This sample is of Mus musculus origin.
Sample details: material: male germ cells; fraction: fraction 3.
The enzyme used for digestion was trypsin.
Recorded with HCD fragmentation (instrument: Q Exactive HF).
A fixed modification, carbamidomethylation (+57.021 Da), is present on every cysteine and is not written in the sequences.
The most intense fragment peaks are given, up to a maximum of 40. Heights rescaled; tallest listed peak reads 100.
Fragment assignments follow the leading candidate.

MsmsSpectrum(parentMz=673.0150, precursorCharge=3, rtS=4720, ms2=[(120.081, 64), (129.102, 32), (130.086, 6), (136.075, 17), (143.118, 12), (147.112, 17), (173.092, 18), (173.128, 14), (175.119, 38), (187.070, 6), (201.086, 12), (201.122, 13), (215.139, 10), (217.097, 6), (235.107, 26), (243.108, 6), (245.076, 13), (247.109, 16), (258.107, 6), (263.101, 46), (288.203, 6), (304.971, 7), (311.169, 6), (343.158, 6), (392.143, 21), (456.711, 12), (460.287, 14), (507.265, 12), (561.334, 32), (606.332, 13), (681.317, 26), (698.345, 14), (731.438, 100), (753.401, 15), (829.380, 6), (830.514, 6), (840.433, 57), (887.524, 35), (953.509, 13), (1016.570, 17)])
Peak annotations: 731.438 y7; 175.119 y1; 887.524 y9; 561.334 y5; 681.317 b6-NH3; 1016.570 y10; 460.287 y4; 698.345 b6; 243.108 b2; 830.514 y8; 258.107 int. AEG; 343.158 int. NID; 829.380 b7; 288.203 y2
Putative peptide: QNIDNLMTAEGVGLTTALR
Match confidence: confident, 99%
Other possibilities: n/a
Elemental formula: C84H145N25O30S; Calculated monoisotopic mass: 2016.0310 Da; Precursor mass error: -3.9 ppm; Explained intensity: 39%; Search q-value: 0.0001; From protein: Protein virilizer homolog (Virma, A2AIV2); Order not fixed by the main ion series: Q1-N2, I3-L6, T8-A9, G13-L14, T16-A17